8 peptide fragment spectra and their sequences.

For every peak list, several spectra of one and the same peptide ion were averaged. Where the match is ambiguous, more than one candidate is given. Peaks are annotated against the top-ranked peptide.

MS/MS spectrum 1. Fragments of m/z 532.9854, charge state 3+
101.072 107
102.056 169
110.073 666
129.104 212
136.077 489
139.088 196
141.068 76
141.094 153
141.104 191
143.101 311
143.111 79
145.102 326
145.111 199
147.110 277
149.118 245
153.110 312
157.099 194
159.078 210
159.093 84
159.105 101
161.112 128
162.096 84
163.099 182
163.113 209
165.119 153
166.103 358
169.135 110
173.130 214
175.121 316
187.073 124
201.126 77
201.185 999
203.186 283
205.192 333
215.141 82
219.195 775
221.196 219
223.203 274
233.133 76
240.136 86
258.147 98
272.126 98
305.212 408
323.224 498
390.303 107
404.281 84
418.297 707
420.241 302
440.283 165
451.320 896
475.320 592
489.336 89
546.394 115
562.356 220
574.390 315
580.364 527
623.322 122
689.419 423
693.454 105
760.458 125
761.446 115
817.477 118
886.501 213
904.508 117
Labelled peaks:
451.320 → y1
580.364 → y2
693.454 → y3
418.297 → b1
475.320 → b2
574.390 → b3
689.419 → b4
760.458 → b5
817.477 → b6
904.508 → b7
562.356 → y2-H2O
886.501 → b7-H2O
390.303 → a1
546.394 → a3
240.136 → int GSL-H2O
258.147 → int GSL
272.126 → int GVN(deam)
102.056 → Imm-E
305.212 → intact tag
Possible sequences:
#1 (itraq8)-IGVN(deam)AGSLEK(itraq8): 0.99
Elemental formula: C56[13C]14H121N17[15N]2O22 | Calculated monoisotopic mass: 1595.9344 Da | Matched intensity: 33% | Protein: 4-hydroxy-3-methylbut-2-en-1-yl diphosphate synthase (flavodoxin) (ispG, P62620) | Position in protein: 134-143 | Protein's organism: Escherichia coli

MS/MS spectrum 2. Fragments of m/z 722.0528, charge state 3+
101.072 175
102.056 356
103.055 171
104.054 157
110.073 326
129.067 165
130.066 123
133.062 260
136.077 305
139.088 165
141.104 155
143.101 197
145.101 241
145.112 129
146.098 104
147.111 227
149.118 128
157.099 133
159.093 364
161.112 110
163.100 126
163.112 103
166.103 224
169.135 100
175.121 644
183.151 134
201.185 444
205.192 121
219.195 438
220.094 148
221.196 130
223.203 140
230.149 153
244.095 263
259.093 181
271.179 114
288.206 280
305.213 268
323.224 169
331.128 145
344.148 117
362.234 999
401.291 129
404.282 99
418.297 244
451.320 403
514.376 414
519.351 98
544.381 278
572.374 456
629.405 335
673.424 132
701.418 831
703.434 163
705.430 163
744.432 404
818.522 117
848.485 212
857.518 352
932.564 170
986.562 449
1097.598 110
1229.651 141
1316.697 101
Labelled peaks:
175.121 → y1
288.206 → y2
401.291 → y3
514.376 → y4
629.405 → y5
744.432 → y6
857.518 → y7
986.562 → y8
1229.651 → y10
362.234 → b1
572.374 → b3
701.418 → b4
848.485 → b5
271.179 → y2-NH3
1097.598 → y9-NH3
544.381 → a3
673.424 → a4
244.095 → int N(deam)Q
331.128 → int SN(deam)Q
344.148 → int LDD
101.072 → Imm-Q
102.056 → Imm-E
305.213 → intact tag
Possible sequences:
#1 (itraq8)-GPIEFSN(deam)QELDDLIIR: 0.99
Elemental formula: C89[13C]7H154N23[15N]O32 | Calculated monoisotopic mass: 2163.1366 Da | Matched intensity: 50% | Protein: Glutamate--tRNA ligase (gltX, P04805) | Position in protein: 158-173 | Protein's organism: Escherichia coli

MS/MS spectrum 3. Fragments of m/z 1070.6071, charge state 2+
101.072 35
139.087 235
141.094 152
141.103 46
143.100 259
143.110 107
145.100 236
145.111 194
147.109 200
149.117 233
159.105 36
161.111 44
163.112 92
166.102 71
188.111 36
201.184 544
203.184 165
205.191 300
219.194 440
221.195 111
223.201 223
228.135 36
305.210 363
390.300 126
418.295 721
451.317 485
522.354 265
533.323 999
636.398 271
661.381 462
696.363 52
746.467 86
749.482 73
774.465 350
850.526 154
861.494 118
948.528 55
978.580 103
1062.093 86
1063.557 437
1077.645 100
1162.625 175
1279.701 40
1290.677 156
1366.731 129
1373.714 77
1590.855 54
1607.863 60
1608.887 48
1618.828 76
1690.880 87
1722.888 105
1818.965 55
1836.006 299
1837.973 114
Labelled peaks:
451.317 → y1
522.354 → y2
636.398 → y3
749.482 → y4
850.526 → y5
978.580 → y6
1077.645 → y7
1279.701 → y9
1366.731 → y10
1607.863 → y12
1722.888 → y13
418.295 → b1
533.323 → b2
661.381 → b3
774.465 → b4
861.494 → b5
948.528 → b6
1063.557 → b7
1162.625 → b8
1290.677 → b9
1618.828 → b12
1590.855 → y12-NH3
1373.714 → b10-H2O
390.300 → a1
746.467 → a4
1062.093 → parent-NH3++
228.135 → int VQ
101.072 → Imm-Q
305.210 → intact tag
1608.887 → y12 isotope
Possible sequences:
#1 (itraq8)-IDQLSSDVQTLNAK(itraq8): 0.99
Elemental formula: C78[13C]14H158N24[15N]2O31 | Calculated monoisotopic mass: 2139.1997 Da | Matched intensity: 59% | Protein: Major outer membrane lipoprotein Lpp (lpp, P69776) | Position in protein: 27-40 | Protein's organism: Escherichia coli

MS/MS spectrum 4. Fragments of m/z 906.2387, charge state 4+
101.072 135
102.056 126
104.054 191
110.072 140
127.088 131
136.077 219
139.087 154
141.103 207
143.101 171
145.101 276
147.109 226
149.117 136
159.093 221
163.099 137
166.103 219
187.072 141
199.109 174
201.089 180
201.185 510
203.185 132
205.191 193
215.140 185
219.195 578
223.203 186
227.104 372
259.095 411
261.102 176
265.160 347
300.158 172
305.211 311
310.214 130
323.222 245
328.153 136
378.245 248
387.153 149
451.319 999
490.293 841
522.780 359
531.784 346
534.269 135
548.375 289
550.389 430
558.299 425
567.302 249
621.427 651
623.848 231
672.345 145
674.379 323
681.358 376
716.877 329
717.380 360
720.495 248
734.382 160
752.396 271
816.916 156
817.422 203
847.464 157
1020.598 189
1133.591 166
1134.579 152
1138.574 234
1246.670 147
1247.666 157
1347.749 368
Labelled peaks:
451.319 → y1
550.389 → y2
621.427 → y3
720.495 → y4
1020.598 → y7
1347.749 → y10
674.379 → y10++
490.293 → b2
734.382 → b4
847.464 → b5
1133.591 → b8
1246.670 → b9
300.158 → int AID
328.153 → int PET
387.153 → int DAAE
101.072 → Imm-Q
102.056 → Imm-E
104.054 → Imm-M
305.211 → intact tag
1134.579 → b8 isotope
1247.666 → b9 isotope
Possible sequences:
#1 (itraq8)-GQPM(ox)LNTAIDAAEMILTLAPETN(deam)GQVAVK(itraq8): 0.90
Elemental formula: C143[13C]14H265N39[15N]2O51S2 | Calculated monoisotopic mass: 3620.9255 Da | Matched intensity: 37% | Protein: Respiratory nitrate reductase 1 alpha chain (narG, P09152) | Position in protein: 942-970 | Protein's organism: Escherichia coli

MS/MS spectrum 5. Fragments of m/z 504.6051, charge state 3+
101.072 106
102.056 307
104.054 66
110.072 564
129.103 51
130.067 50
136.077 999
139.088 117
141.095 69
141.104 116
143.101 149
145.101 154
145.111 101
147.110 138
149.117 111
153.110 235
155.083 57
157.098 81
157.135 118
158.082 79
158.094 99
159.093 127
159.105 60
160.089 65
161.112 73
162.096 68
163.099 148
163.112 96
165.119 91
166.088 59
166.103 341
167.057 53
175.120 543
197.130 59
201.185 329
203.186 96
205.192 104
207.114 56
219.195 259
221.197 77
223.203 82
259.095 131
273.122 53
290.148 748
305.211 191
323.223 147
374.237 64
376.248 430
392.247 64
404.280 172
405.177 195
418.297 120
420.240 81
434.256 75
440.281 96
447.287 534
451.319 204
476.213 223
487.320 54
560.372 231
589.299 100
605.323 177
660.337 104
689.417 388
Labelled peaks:
175.120 → y1
290.148 → y2
405.177 → y3
476.213 → y4
589.299 → y5
660.337 → y6
376.248 → b1
447.287 → b2
560.372 → b3
689.417 → b4
158.094 → y1-NH3
273.122 → y2-NH3
102.056 → Imm-E
136.077 → Imm-Y
305.211 → intact tag
Possible sequences:
#1 (itraq8)-AAIEYAIAN(deam)DR: 0.99
Elemental formula: C59[13C]7H106N17[15N]O22 | Calculated monoisotopic mass: 1510.7934 Da | Matched intensity: 46% | Protein: Isocitrate dehydrogenase [NADP] (icd, P08200) | Position in protein: 212-222 | Protein's organism: Escherichia coli

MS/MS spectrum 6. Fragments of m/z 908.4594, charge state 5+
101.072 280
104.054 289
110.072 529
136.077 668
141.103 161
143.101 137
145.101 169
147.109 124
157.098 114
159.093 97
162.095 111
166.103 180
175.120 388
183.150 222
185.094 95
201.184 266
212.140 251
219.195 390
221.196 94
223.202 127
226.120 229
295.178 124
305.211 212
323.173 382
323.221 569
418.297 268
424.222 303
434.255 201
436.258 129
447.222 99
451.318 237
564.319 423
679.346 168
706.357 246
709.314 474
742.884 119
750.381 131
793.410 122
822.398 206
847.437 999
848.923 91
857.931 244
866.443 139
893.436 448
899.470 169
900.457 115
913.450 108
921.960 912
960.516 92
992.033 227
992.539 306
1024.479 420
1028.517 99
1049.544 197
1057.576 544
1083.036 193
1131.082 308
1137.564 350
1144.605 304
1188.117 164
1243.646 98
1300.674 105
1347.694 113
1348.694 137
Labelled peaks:
992.033 → y16++
1049.544 → y17++
1131.082 → y18++
1348.694 → y22++
899.470 → y22+++
434.255 → b1
709.314 → b3
822.398 → b4
893.436 → b5
1024.479 → b6
1137.564 → b7
1347.694 → b9
742.884 → b10++
793.410 → b11++
857.931 → b12++
921.960 → b13++
1083.036 → b16++
847.437 → y7-H2O
424.222 → y7-H2O++
1144.605 → y10-H2O
848.923 → b12-H2O++
913.450 → b13-NH3++
226.120 → int QP
323.173 → int QPP
436.258 → int PPQI
706.357 → int PLHTEQ
101.072 → Imm-Q
104.054 → Imm-M
110.072 → Imm-H
136.077 → Imm-Y
305.211 → intact tag
992.539 → y16++ isotope
Possible sequences:
#1 (itraq8)-EC(cam)DLAMLPLHTEQPPQIYDQYPRYLPISLN(deam)VN(deam)RFT: 0.85
Elemental formula: C198[13C]7H313N50[15N]O61S2 | Calculated monoisotopic mass: 4537.2605 Da | Matched intensity: 61%

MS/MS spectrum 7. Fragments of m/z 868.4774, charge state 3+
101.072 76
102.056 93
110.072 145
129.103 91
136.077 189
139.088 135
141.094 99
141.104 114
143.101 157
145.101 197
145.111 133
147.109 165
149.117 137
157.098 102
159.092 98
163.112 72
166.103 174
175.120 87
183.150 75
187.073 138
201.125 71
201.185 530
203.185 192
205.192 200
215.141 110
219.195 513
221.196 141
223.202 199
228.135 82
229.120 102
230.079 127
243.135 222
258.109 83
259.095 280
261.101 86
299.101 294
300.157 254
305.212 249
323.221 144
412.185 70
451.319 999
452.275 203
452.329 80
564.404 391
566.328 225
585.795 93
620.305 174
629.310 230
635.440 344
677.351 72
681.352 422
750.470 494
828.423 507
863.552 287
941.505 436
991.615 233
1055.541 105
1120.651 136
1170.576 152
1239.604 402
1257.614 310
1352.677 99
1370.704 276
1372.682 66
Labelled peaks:
451.319 → y1
564.404 → y2
635.440 → y3
750.470 → y4
863.552 → y5
991.615 → y7
1120.651 → y8
452.275 → b1
566.328 → b2
681.352 → b3
828.423 → b4
941.505 → b5
1055.541 → b6
1170.576 → b7
1257.614 → b8
1370.704 → b9
1239.604 → b8-H2O
1352.677 → b9-H2O
187.073 → int EG
201.125 → int SL
215.141 → int LE-CO
228.135 → int IN
229.120 → int ID
230.079 → int NN(deam)
243.135 → int LE
258.109 → int EGA
300.157 → int LEG
102.056 → Imm-E
305.212 → intact tag
452.329 → y1 isotope
Possible sequences:
#1 (itraq8)-FNN(deam)FINDSLLEGAIDALK(itraq8): 0.95
Elemental formula: C104[13C]14H187N27[15N]2O36 | Calculated monoisotopic mass: 2602.4104 Da | Matched intensity: 58% | Protein: 6,7-dimethyl-8-ribityllumazine synthase (ribE, P61714) | Position in protein: 22-39 | Protein's organism: Escherichia coli

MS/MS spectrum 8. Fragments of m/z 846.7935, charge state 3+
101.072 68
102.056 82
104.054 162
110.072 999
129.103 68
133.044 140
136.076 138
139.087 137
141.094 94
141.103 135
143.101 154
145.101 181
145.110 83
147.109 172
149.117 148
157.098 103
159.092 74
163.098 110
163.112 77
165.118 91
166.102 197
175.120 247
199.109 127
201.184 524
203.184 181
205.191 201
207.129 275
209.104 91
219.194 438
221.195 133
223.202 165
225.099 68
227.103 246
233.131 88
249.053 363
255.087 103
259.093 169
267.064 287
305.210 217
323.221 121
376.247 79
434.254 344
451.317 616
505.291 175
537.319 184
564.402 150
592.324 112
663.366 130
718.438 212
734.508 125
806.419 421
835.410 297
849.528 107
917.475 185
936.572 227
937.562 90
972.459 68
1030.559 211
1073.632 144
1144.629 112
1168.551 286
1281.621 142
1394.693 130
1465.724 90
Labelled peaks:
451.317 → y1
564.402 → y2
734.508 → y4
849.528 → y5
936.572 → y6
1073.632 → y7
537.319 → y7++
1144.629 → y8
434.254 → b1
505.291 → b2
592.324 → b3
663.366 → b4
835.410 → b6
1168.551 → b9
1281.621 → b10
1394.693 → b11
1465.724 → b12
102.056 → Imm-E
110.072 → Imm-H
305.210 → intact tag
937.562 → y6 isotope
Possible sequences:
#1 (itraq8)-EASAGN(deam)FADLLAHSDGLIK(itraq8): 0.99
Elemental formula: C98[13C]14H180N28[15N]2O36 | Calculated monoisotopic mass: 2537.3587 Da | Matched intensity: 39% | Protein: Glutaredoxin 2 (grxB, P0AC59) | Position in protein: 127-145 | Protein's organism: Escherichia coli

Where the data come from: Material from Escherichia coli was analysed. The fragmentation method was HCD.